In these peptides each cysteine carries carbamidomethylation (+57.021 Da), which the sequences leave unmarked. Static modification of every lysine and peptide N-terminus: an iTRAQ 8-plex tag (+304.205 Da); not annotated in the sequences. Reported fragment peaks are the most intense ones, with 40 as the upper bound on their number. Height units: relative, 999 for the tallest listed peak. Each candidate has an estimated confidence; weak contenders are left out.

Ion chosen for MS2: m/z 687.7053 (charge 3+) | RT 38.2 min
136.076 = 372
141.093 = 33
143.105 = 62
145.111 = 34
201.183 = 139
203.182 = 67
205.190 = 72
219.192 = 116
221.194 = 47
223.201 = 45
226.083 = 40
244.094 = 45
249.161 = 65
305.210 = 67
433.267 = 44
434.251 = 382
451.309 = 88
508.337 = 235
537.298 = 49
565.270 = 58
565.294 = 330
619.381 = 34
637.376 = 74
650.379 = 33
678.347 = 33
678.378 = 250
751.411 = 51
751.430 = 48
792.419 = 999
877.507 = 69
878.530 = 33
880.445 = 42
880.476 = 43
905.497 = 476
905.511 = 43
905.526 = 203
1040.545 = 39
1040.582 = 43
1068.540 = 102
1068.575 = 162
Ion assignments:
136.076 → immonium Y
226.083 → int. EN-18
244.094 → int. EN
305.210 → whole tag
434.251 → b1
508.337 → y2
537.298 → a2
565.294 → b2
619.381 → y3-18
637.376 → y3
650.379 → a3
678.378 → b3
751.430 → y4
792.419 → b4
877.507 → a5
880.476 → y5
905.511 → b5
1068.575 → b6
Likeliest peptide: EMLNLYIENEGK
Assignment confidence: 99%
Precursor mass error: -6.4 ppm
Bond coverage: 10 of 11
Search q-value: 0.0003
Protein: Heat shock 70 kDa protein 4 (HSPA4, A0ABI7ZTF3)
Residues: 610-621
Protein's organism: Felis catus
Residues whose order the peaks leave open: G11-K12

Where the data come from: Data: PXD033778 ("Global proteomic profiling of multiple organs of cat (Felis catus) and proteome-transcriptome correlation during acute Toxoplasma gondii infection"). Sample: Felis catus. Recorded for this sample: time: 7 days post-infection. enzyme=trypsin. Spectra were acquired on TripleTOF 5600.